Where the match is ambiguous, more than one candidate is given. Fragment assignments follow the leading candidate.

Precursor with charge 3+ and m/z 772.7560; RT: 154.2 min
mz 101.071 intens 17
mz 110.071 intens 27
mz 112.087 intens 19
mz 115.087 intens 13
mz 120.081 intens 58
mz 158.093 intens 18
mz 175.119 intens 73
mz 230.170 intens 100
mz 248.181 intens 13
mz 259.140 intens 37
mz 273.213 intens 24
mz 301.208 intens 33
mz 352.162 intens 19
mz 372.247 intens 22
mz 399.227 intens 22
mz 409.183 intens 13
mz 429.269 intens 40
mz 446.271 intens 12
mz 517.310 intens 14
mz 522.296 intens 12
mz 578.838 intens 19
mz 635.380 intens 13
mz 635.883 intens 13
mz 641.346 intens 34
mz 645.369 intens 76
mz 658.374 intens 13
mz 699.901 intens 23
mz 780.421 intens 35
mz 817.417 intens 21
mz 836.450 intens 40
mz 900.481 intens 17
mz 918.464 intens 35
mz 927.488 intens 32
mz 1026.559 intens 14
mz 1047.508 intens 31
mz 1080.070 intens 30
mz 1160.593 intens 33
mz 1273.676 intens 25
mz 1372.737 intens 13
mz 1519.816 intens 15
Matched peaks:
m/z 101.071: immonium Q
m/z 112.087: immonium R-NH3
m/z 120.081: immonium F
m/z 158.093: y1-NH3
m/z 175.119: y1
m/z 230.170: intact tag
m/z 259.140: y2-NH3
m/z 273.213: a1
m/z 301.208: b1
m/z 372.247: b2
m/z 399.227: b6^2
m/z 429.269: b3
m/z 446.271: y4
m/z 517.310: y5
m/z 522.296: b8^2
m/z 578.838: b9^2
m/z 635.380: b10^2
m/z 635.883: b10^2 isotope
m/z 641.346: b5
m/z 645.369: y6
m/z 699.901: b11^2
m/z 780.421: b6-NH3
m/z 817.417: y8
m/z 836.450: b14^2
m/z 900.481: b15^2
m/z 918.464: y9
m/z 927.488: b7-NH3
m/z 1026.559: b8-NH3
m/z 1047.508: y10
m/z 1160.593: y11
m/z 1273.676: y12
m/z 1372.737: y13
m/z 1519.816: y14
Sequence: [+229.1629]-AAGPDRFVLLETGDQAGITR
Probability correct: 0.99
Formula: C98[13C]4H167N28[15N]O32
Calculated mass: 2315.2436 Da
Mass error: +1.1 ppm
Explained intensity: 89%
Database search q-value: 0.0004
Protein match: Zinc finger CCCH-type antiviral protein 1 (Zc3hav1, Q3UPF5)
Protein positions: 43-62
Organism: Mus musculus
Residues whose order the peaks leave open: P4-D5, G13-D14, G17-T19

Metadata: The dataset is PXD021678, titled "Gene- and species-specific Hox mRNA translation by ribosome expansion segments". Species: Mus musculus. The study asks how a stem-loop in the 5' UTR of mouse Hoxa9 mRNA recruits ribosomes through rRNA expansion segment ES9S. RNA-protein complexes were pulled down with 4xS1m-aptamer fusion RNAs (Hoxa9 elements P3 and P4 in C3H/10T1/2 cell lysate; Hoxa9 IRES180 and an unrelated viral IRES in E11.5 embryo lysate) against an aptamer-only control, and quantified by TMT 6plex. The sample: strain: C3H/10T1/2; material: cell lysate; extract: 4xS1m aptamer RNA pulldown, RNase A eluate. Protein cleavage by trypsin. Fragmentation was carried out by HCD, with LTQ Orbitrap Elite as the instrument.